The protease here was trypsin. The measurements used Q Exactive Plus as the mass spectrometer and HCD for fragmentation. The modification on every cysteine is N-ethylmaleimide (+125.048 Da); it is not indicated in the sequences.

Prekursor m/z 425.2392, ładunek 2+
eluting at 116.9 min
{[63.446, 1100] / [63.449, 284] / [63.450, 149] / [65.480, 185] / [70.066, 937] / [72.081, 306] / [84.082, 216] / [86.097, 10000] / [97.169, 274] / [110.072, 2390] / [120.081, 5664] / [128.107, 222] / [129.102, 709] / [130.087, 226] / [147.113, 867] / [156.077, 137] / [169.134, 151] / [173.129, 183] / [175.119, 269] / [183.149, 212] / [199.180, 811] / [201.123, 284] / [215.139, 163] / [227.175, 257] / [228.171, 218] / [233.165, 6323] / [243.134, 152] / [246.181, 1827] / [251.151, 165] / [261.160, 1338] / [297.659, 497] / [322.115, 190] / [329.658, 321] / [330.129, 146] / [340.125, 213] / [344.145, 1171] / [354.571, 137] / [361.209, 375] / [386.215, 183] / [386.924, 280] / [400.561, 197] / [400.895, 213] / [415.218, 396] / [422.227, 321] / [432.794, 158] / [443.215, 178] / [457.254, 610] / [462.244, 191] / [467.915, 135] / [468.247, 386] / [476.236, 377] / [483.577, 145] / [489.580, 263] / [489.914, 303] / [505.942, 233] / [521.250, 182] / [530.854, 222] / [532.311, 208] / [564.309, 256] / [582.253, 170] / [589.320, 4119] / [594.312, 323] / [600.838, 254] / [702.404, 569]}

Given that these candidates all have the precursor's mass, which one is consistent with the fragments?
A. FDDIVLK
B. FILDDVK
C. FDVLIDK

B, that is, FILDDVK.

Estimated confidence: 99%
Explained peaks: 72.081 = imm(V), 84.082 = imm(K-17), 86.097 = imm(L/I), 120.081 = imm(F), 129.102 = y1-18, 130.087 = y1-17, 147.113 = y1, 199.180 = int(IL-28), 227.175 = int(IL), 228.171 = y2-18, 233.165 = a2, 246.181 = y2, 261.160 = b2, 330.129 = int(DDV), 344.145 = int(LDD), 361.209 = y3, 443.215 = int(LDDV), 476.236 = y4, 589.320 = y5, 702.404 = y6